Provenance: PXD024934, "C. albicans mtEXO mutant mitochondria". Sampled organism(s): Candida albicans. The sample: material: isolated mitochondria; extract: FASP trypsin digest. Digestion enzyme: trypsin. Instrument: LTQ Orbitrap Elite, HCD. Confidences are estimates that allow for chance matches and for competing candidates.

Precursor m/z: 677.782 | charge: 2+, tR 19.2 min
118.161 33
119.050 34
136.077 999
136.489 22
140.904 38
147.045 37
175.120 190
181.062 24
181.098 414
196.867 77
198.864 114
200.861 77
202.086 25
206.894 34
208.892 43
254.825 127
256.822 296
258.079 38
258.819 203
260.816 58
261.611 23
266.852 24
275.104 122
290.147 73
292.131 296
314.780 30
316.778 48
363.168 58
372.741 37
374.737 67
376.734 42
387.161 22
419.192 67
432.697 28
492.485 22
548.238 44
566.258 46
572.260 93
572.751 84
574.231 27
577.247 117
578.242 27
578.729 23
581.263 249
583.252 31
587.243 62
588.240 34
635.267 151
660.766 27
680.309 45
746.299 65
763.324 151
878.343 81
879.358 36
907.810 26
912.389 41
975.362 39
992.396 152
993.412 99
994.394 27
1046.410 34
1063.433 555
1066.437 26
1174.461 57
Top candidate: YQANDQSEEDR, probability 0.99
Chemical formula: C53H79N17O25
Calculated monoisotopic mass: 1353.5433 Da
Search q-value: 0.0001
Organism: Candida albicans
Labelled peaks: Imm-Y (136.077), y1 (175.120), b2-NH3 (275.104), y2 (290.147), b2 (292.131), b3 (363.168), y3 (419.192), y4 (548.238), b5-H2O (574.231), y10-H2O++ (587.243), y5 (635.267), y6-NH3 (746.299), y6 (763.324), y7 (878.343), y8-NH3 (975.362), y8 (992.396), y9-NH3 (1046.410), y9 (1063.433), y10-NH3 (1174.461)